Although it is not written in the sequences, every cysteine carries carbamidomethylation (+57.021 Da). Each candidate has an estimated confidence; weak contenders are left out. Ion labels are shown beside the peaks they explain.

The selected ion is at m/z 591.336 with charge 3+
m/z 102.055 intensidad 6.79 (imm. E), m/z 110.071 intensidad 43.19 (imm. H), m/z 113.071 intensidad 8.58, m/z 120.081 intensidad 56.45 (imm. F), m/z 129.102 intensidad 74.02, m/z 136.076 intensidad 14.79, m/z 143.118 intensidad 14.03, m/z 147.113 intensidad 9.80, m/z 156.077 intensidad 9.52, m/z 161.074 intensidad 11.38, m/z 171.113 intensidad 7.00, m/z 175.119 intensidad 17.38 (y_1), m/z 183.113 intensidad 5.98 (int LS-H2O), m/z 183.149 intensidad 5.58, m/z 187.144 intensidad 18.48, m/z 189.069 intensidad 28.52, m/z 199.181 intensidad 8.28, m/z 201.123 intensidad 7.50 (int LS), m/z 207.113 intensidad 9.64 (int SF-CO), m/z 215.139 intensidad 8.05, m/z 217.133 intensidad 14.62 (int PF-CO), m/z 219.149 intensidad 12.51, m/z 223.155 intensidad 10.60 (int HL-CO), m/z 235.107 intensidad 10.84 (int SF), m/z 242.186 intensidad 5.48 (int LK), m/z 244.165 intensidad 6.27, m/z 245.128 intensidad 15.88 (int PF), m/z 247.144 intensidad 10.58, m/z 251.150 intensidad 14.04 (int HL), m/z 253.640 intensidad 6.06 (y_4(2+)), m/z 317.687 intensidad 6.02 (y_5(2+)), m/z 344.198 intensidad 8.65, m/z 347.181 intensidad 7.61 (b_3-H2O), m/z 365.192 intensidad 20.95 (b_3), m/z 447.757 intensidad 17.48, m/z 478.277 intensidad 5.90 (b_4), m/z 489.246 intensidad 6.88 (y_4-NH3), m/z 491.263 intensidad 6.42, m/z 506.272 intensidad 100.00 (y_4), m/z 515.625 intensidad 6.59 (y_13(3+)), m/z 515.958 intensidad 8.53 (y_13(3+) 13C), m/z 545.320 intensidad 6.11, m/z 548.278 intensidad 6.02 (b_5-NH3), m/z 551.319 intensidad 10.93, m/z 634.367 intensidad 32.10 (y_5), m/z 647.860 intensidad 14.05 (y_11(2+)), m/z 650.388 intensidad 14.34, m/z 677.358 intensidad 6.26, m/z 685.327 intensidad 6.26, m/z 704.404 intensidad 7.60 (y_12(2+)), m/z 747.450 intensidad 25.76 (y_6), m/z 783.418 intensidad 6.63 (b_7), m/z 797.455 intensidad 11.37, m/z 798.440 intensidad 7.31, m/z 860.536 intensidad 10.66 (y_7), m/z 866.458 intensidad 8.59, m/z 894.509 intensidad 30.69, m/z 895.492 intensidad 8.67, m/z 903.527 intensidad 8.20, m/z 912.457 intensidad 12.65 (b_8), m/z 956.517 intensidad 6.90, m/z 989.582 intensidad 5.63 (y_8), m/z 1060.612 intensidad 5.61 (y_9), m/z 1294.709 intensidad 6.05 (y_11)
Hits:
* LNHLSFAELLKPFSR (prob. 0.99)
Modified residues: none | Theoretical neutral mass: 1770.9781 Da | Bonds covered: 10 of 14 | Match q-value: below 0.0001 | From protein: Trafficking protein particle complex subunit 8 (TRAPPC8, Q9Y2L5) | Residues: 34-48 | Measured neutral mass: 1770.986 Da | Order taken from the database: L1-N2, S5-F6, P12-S14

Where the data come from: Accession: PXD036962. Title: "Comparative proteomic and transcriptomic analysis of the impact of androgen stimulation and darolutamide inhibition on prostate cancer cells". The sample was taken from Homo sapiens. Sample details: strain: VCaP; material: prostate cancer cell line. Cleavage enzyme: trypsin. Instrument and fragmentation method: Q Exactive Plus, HCD.